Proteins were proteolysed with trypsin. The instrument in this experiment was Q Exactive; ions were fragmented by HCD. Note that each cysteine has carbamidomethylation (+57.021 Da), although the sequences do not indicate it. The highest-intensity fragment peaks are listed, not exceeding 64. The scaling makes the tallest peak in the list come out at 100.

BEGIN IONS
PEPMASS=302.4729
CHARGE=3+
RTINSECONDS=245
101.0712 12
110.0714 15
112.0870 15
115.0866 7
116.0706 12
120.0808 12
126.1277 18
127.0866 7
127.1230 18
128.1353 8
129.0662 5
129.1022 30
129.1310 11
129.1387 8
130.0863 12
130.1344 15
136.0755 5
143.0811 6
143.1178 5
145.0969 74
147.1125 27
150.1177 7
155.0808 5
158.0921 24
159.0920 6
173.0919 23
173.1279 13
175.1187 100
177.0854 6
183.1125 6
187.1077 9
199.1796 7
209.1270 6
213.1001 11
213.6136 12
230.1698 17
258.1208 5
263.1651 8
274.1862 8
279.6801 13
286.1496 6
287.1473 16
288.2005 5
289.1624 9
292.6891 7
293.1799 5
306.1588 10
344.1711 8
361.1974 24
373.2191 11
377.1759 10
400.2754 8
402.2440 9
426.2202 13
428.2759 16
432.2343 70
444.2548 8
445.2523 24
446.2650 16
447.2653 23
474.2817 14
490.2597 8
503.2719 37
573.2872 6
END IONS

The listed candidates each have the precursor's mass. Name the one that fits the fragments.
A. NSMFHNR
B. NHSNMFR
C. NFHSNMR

NSMFHNR, option A. Count of matched b and y ions: 6 for A, 1 for B and 2 for C.

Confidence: fairly confident
Matched peaks: y1 = 175.1187; y2 = 289.1624; y3 = 426.2202; y3++ = 213.6136; y4 = 573.2872; y4++ = 287.1473; y1-NH3 = 158.0921; immonium H = 110.0714; immonium R-NH3 = 112.0870; immonium F = 120.0808